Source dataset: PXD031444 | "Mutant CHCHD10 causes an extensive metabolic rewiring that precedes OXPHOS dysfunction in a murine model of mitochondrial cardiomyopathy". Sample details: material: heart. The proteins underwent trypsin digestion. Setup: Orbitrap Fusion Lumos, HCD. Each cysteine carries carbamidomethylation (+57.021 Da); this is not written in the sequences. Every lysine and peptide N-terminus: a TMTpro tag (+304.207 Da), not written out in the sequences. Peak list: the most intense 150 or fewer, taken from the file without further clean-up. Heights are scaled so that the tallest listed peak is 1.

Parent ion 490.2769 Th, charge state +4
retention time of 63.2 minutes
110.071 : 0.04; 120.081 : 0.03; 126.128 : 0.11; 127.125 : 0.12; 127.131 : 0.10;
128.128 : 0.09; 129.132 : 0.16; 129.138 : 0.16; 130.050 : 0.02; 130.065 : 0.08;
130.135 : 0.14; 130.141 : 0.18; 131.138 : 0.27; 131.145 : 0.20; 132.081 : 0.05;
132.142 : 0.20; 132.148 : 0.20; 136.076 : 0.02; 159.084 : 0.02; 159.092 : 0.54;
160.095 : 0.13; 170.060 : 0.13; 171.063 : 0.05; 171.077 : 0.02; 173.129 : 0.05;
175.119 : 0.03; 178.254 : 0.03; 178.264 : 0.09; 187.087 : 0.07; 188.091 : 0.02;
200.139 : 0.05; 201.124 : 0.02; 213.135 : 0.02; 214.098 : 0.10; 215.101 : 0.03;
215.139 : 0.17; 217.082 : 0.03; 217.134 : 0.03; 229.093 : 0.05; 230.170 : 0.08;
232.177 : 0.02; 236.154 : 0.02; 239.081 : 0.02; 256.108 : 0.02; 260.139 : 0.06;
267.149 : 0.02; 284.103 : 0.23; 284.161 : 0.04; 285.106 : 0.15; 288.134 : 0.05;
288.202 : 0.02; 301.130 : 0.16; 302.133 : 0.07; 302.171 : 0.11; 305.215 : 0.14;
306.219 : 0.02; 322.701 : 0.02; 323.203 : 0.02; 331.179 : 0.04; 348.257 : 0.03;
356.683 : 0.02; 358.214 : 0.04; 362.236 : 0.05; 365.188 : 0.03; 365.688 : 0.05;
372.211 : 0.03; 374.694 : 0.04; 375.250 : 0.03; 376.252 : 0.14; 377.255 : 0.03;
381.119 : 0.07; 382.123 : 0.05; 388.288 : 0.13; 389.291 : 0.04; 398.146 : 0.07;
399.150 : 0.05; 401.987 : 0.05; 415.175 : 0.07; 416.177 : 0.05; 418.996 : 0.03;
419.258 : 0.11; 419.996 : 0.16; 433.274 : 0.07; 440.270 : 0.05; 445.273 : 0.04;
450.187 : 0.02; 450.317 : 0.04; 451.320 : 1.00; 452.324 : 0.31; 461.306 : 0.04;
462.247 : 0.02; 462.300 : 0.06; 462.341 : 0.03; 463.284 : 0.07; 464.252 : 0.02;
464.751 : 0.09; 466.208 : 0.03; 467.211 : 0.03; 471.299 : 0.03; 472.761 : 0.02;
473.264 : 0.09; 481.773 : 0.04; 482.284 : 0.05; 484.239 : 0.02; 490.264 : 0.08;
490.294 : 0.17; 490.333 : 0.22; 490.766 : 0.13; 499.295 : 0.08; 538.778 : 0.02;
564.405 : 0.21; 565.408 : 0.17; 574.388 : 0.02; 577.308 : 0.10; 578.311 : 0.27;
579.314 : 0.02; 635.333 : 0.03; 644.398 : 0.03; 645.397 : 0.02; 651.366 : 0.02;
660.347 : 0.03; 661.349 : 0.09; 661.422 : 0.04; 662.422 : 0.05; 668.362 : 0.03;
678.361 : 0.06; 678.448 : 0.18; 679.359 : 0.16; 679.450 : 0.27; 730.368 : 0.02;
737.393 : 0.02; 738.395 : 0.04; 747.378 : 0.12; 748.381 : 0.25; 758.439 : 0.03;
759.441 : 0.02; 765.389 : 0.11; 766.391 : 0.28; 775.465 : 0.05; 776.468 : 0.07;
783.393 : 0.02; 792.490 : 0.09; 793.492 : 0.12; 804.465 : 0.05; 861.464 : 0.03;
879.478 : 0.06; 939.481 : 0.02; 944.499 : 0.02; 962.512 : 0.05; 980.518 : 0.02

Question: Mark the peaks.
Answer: {"451.320": "y_1 +K", "564.405": "y_2 +L", "678.448": "y_3 +N", "792.490": "y_4 +N", "376.252": "b_1 +A", "463.284": "b_2 +S", "578.311": "b_3 +D", "679.359": "b_4 +T", "766.391": "b_5 +S", "879.478": "b_6 +I", "980.518": "b_7 +T", "661.422": "y_3-NH3", "775.465": "y_4-NH3", "445.273": "b_2-H2O", "661.349": "b_4-H2O", "748.381": "b_5-H2O", "861.464": "b_6-H2O", "962.512": "b_7-H2O", "348.257": "a_1", "651.366": "a_4", "738.395": "a_5", "173.129": "internal-SI-CO", "201.124": "internal-SI", "215.139": "internal-IT", "217.082": "internal-DT", "229.093": "internal-NN", "260.139": "internal-TW-CO", "284.161": "internal-TSI-H2O", "288.134": "internal-TW", "301.130": "internal-WN", "302.171": "internal-TSI", "415.175": "internal-WNN", "159.092": "Imm-W", "305.215": "intact tag", "126.128": "reporter ion", "127.125": "reporter ion", "127.131": "reporter ion", "128.128": "reporter ion", "129.132": "reporter ion", "129.138": "reporter ion", "130.135": "reporter ion", "130.141": "reporter ion", "131.138": "reporter ion", "131.145": "reporter ion", "132.142": "reporter ion", "132.148": "reporter ion", "160.095": "Imm-W 13C", "302.133": "internal-WN 13C", "306.219": "intact tag 13C", "377.255": "b_1 13C", "452.324": "y_1 13C", "579.314": "b_3 13C"}

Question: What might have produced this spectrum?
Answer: ASDTSITWNNLK - very strong

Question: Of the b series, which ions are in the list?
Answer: b1, b2, b3, b4, b5, b6 and b7.